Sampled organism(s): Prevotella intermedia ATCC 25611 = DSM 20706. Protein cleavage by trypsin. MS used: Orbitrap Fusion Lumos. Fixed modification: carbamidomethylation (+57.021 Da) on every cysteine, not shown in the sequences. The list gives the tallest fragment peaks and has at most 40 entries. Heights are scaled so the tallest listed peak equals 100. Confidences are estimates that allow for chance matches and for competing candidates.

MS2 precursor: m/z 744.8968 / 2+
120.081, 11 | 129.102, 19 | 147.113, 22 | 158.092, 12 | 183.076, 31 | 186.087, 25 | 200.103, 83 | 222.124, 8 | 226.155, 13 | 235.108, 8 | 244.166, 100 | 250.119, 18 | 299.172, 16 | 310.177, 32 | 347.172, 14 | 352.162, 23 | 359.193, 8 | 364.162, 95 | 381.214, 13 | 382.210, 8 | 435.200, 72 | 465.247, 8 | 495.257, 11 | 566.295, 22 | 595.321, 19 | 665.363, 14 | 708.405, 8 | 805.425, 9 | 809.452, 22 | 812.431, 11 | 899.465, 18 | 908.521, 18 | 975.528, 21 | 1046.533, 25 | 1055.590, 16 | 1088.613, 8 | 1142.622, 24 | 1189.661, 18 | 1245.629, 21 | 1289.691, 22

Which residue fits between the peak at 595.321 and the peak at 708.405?
A difference of 113.084 is observed; it matches leucine or isoleucine (L/I), residue mass 113.084.

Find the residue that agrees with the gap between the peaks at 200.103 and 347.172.
Gap 147.069: phenylalanine (F), residue mass 147.068.

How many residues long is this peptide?
13 amino acid residues.

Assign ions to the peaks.
120.081 -> immonium F; 129.102 -> y1-H2O; 147.113 -> y1; 183.076 -> b2-NH3; 200.103 -> b2; 226.155 -> y2-H2O; 235.108 -> int. FS; 244.166 -> y2; 347.172 -> b3; 352.162 -> int. HVD; 359.193 -> y3; 465.247 -> int. LHVD; 595.321 -> y5; 708.405 -> y6; 809.452 -> y7; 908.521 -> y8; 1055.590 -> y9; 1142.622 -> y10; 1245.629 -> b11; 1289.691 -> y11

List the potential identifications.
AQFSFVTLHVDPK 0.99
Likely also present: NAITLGLTYSLGHK, charge 2, m/z 744.41; its peaks: 186.087 -> b2; 299.172 -> b3; 805.425 -> y7; 975.528 -> y9; 1088.613 -> y10; 1189.661 -> y11